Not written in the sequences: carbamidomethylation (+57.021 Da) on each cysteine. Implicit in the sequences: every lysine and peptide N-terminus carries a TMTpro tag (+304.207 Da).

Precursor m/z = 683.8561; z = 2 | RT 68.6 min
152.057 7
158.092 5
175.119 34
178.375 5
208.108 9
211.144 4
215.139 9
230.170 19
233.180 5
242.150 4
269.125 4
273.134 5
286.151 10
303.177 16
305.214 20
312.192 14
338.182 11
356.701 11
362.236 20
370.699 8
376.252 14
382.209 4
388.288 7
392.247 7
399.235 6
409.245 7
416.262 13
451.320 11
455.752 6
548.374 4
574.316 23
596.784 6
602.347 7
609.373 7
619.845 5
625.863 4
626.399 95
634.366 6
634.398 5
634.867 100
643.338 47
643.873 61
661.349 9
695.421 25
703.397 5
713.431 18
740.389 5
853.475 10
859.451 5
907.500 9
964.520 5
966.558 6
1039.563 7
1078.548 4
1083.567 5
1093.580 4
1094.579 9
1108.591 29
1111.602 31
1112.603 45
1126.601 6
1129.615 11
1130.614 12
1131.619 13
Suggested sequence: GPDS(ph)PLLQR [99%]
Modified residues: phosphorylation on S4; Monoisotopic mass: 1365.6978 Da; Matched intensity: 49%; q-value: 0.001; Observed mass: 1365.698 Da
Assigned peaks: y1 = 175.119, y2 = 303.177, y3 = 416.262, y5 = 626.399, b1 = 362.236, b3 = 574.316, y1-NH3 = 158.092, y2-NH3 = 286.151, y3-NH3 = 399.235, y5-NH3 = 609.373, y6-H3PO4 = 695.421, y8-H3PO4 = 907.500, b4-H3PO4 = 643.338, b5-H3PO4 = 740.389, b6-H3PO4 = 853.475, b7-H3PO4 = 966.558, p-H3PO4++ = 634.867, int. PL = 211.144, int. LQ = 242.150, tag ion = 305.214

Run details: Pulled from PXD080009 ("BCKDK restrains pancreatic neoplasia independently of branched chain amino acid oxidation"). The sample was taken from Mus musculus. Mouse pancreas tissue from a KRAS G12D PanIN model was analysed to study the role of BCKDK and BCKDH complex loss in pancreatic neoplasia. Phosphopeptides were enriched and quantified with TMT 16-plex labelling. Conditions of this sample: material: pancreas tissue; extract: phosphopeptide enrichment (Fe-NTA). Digestion: trypsin. Fragmentation by HCD; spectra measured on Orbitrap Fusion Lumos.